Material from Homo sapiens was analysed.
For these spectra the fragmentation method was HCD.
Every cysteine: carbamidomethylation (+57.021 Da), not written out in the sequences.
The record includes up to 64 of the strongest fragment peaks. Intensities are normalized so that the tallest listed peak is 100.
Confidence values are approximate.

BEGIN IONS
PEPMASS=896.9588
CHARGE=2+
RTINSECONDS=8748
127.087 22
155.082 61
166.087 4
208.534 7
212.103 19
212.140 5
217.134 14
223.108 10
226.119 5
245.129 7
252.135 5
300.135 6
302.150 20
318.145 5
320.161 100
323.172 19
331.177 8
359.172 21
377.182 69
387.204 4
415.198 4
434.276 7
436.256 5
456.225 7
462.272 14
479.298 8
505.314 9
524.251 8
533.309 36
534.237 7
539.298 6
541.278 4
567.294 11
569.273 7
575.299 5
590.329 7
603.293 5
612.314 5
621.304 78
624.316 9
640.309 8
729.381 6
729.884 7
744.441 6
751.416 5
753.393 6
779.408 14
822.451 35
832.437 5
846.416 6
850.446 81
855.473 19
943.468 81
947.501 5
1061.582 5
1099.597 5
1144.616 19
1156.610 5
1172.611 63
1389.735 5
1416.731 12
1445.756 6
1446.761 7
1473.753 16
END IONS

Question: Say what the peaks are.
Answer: 320.161 y3+, 943.468 y9+, 850.446 b9+, 621.304 y6+, 377.182 y4+, 1172.611 b12+, 155.082 b2+, 533.309 int. PPGPLA, 822.451 a9+, 127.087 a2+, 359.172 y4-H2O+, 302.150 y3-H2O+, 323.172 int. PPQ, 1144.616 a12+, 212.103 int. GPG, 1473.753 b15+, 462.272 int. PPGPL, 779.408 b8+, 217.134 int. PF-CO, 1416.731 b14+, 567.294 int. PPQPF, 223.108 y2+, 624.316 int. PPQPFG, 524.251 y5+, 245.129 int. PF, 1446.761 a15+ iso1, 456.225 int. PFGPG, 569.273 b6+, 1445.756 a15+, 300.135 b3-H2O+, 846.416 y8+, 318.145 b3+, 252.135 int. PPG, 947.501 b10+, 436.256 int. PGPLA, 832.437 b9-H2O+, 226.119 int. PQ, 751.416 a8+, 387.204 a4+, 166.087 y1+, 415.198 b4+, 541.278 a6+

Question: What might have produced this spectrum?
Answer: GPYPPGPLAPPQPFGPGF, near certain

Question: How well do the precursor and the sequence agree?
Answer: The error is +2.6 ppm, given a calculated m/z of 896.9565.

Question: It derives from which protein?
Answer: Submaxillary gland androgen-regulated protein 3B (SMR3B, P02814), residues 28 to 45.

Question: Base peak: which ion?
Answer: The peak at m/z 320.161 is the ion y3+, which here means the last 3 residues (PGF), charge 1+.